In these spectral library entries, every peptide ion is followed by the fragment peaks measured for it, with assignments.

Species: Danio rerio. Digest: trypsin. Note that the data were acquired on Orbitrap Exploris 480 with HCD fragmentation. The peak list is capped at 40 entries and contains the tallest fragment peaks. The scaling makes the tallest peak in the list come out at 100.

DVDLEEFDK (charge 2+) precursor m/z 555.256
120.081=35 imm F,
127.087=7,
129.103=13 y1-H2O,
136.076=14,
142.086=10,
143.118=7,
147.077=7,
147.113=10 y1,
152.056=5,
164.056=5,
166.087=6,
173.129=14,
185.092=6,
187.108=100 a2,
201.125=17 int. DL-CO,
215.103=18 b2,
215.140=7,
221.129=6,
229.119=10 int. DL,
229.156=7,
240.742=6,
262.141=8 y2,
283.113=7,
330.131=11 b3,
331.147=6,
358.161=7 int. DLE,
409.208=16 y3,
424.189=8,
426.117=80,
459.213=6,
487.201=5 int. DLEE,
492.130=33,
520.241=8 y4-H2O,
538.132=29,
538.246=12 y4,
667.293=14 y5,
673.359=6,
780.376=13 y6,
877.407=6 y7-H2O,
895.405=48 y7
Confidence in the match: 99%

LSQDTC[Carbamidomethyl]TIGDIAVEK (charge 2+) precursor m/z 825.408
133.061=12,
166.054=52,
173.129=11 a2,
267.101=55,
276.066=22,
302.119=31,
364.118=13,
382.131=14,
415.201=30,
465.167=16,
483.176=21,
498.239=13,
504.148=17,
516.251=17,
556.150=15,
559.350=11 y5,
567.274=23,
573.173=22,
591.185=28,
596.264=12,
622.199=13,
631.276=42,
674.188=12,
691.224=12,
708.247=14,
709.222=11,
714.317=11,
719.205=14,
731.393=44 y7,
769.366=12,
815.367=24,
833.370=85,
844.474=19 y8,
879.361=27,
897.370=100,
945.529=17 y9,
996.439=11,
1105.557=21 y10,
1206.611=11 y11,
1321.656=17 y12
Confidence in the match: 99%

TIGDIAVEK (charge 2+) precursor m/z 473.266
110.071=4,
120.081=6,
123.117=3,
129.102=8 y1-H2O,
132.102=3,
136.076=6,
142.123=4,
143.118=6 int. IG-CO,
147.113=5 y1,
157.134=5 int. IA-CO,
171.113=4 int. IG,
173.092=13,
185.129=3 int. IA,
187.144=100 a2,
188.143=6,
199.181=3,
201.124=3,
215.139=10 b2,
227.176=6,
229.094=13,
241.155=4,
249.160=3,
258.146=5 y2-H2O,
259.129=20 y2-NH3,
271.141=4,
276.156=8 y2,
286.139=7 int. IGD,
286.177=23,
310.174=4,
342.178=6,
357.176=17 int. GDIA,
374.171=3,
375.224=8 y3,
399.258=2,
446.262=7 y4,
456.243=7,
559.346=8 y5,
585.290=3,
674.372=3 y6,
731.394=61 y7
Confidence in the match: 99%

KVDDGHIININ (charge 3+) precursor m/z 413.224
110.072=26 imm H,
120.081=26,
129.102=47,
132.102=17,
133.061=100 y1,
136.076=15,
143.118=16,
147.113=10,
159.113=9,
166.087=14,
171.113=8,
183.113=10,
185.165=33,
187.108=47,
189.124=11,
199.181=11,
201.124=15,
213.161=9,
233.132=9,
267.116=8,
268.119=14,
307.680=19,
312.659=13,
326.657=39 b6 2+,
369.201=11,
383.198=36 b7 2+,
439.741=14 b8 2+,
449.251=21,
482.769=10,
488.253=9 b9-NH3 2+,
496.762=37 b9 2+,
614.353=38,
625.239=8,
635.290=7,
639.286=10,
652.306=81 b6,
765.380=29,
864.424=7,
878.460=7,
992.520=7 b9
Confidence in the match: 99%

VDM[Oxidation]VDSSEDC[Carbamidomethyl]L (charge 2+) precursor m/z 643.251
116.016=8,
120.081=9,
129.102=9,
132.102=41 y1,
133.043=72 imm C(cam),
133.061=32,
166.053=8,
199.072=9 int. SE-H2O,
215.103=10 b2,
217.083=8 int. SE,
247.112=10 int. M[Oxidation]V,
248.070=9 int. DC[Carbamidomethyl]-CO,
263.070=24 int. DM[Oxidation],
274.123=15 y2-H2O,
275.107=12,
276.066=26 int. DC[Carbamidomethyl],
279.134=10,
292.133=46 y2,
298.140=8 b3-CH4SO,
340.205=9,
362.139=100 b3,
387.097=8,
401.130=9,
407.161=10 y3,
419.141=11 int. DSSE,
425.295=11,
433.212=12 a4,
453.291=11,
461.210=19 b4,
477.167=20 int. DM[Oxidation]VD,
496.332=8,
524.328=10,
534.167=10,
564.200=8,
576.233=28 b5,
599.263=9,
645.256=9 b6-H2O,
663.267=11 b6,
732.289=8 b7-H2O,
879.344=8 b8
Confidence in the match: 99%